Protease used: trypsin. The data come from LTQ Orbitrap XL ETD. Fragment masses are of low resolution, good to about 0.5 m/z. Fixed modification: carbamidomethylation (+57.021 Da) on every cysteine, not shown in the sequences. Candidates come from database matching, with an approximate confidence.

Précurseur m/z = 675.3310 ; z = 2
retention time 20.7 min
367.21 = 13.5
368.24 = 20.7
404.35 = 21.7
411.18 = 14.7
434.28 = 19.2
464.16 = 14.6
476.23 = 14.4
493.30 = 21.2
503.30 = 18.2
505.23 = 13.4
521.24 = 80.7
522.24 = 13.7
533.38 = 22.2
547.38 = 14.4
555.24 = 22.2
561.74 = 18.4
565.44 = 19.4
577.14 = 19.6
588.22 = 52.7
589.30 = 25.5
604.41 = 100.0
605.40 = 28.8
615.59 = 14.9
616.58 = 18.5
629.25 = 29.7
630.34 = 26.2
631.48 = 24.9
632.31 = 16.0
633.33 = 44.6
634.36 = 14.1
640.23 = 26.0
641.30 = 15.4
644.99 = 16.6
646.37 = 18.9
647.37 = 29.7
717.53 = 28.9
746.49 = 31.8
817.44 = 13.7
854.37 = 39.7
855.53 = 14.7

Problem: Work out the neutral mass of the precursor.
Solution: In daltons, 1348.647, from (m/z − 1.00728) × 2.

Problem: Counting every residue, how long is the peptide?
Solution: Residue count: 11.

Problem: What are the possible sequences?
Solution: (pyro)-QQQQHIAEQTR
Confidence: firm, 99%

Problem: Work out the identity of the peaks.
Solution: y5 at 604.41 | b5 at 633.33 | y7 at 854.37 | b6 at 746.49 | y6 at 717.53 | y5 13C at 605.40 | y4 at 533.38 | y3 at 404.35 | b3 at 368.24 | y7 13C at 855.53 | b5 13C at 634.36 | b7 at 817.44

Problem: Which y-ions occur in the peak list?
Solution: y3, y4, y5, y6 and y7.

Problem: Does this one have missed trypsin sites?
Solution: No.

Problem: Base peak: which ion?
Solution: The ion observed at m/z 604.41 is y5. It represents the last 5 residues (AEQTR), charge 1+.